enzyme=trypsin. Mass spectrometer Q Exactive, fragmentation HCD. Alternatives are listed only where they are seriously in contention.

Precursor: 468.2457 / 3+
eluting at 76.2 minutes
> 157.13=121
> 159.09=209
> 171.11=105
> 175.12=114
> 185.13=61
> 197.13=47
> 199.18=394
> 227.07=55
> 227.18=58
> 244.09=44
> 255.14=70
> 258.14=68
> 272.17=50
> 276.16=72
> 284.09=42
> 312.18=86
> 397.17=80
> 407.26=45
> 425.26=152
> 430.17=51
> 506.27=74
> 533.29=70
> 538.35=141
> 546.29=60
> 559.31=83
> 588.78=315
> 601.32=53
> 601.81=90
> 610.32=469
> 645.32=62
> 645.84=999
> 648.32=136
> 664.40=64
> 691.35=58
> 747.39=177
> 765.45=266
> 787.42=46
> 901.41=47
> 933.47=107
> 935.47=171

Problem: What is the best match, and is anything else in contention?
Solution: LIGGEWVDKEEK
P(correct): 99%

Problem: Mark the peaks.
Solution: {"y2": 276.16, "y4": 533.29, "y5": 648.32, "y6": 747.39, "y7": 933.47, "y10^2": 588.78, "y11^2": 645.32, "b2": 227.18, "y2-H2O": 258.14, "a2": 199.18, "int GGE": 244.09, "int GGEW": 430.17, "imm(W)": 159.09}

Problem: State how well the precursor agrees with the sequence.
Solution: Taking 468.2453 as the calculated m/z, the error equals +0.9 ppm.